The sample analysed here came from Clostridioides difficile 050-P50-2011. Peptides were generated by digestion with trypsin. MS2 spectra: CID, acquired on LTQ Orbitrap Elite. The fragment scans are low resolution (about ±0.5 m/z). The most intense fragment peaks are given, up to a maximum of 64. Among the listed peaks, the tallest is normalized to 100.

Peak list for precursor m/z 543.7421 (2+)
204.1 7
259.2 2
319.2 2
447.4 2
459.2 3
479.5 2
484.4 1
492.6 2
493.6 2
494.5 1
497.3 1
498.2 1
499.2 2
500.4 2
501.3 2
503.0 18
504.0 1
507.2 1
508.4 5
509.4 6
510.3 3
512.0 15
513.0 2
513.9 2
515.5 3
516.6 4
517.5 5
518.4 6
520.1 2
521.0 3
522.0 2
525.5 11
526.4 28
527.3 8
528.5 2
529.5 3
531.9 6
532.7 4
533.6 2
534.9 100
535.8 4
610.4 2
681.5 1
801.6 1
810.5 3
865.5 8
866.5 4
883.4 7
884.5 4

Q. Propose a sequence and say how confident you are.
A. EM[+15.9949]EAYKDGK 0.99

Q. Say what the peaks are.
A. 534.9 -> precursor-H2O²⁺; 865.5 -> b7-H2O; 204.1 -> y2; 883.4 -> b7; 884.5 -> b7+i; 810.5 -> y7; 459.2 -> b4-H2O; 610.4 -> y5; 479.5 -> y8²⁺; 447.4 -> y4

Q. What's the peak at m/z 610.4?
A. m/z: 610.4 | Ion: y5 | Description: the last 5 residues (YKDGK), charge 1+

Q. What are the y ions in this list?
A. y2, y4, y5, y7 and y8.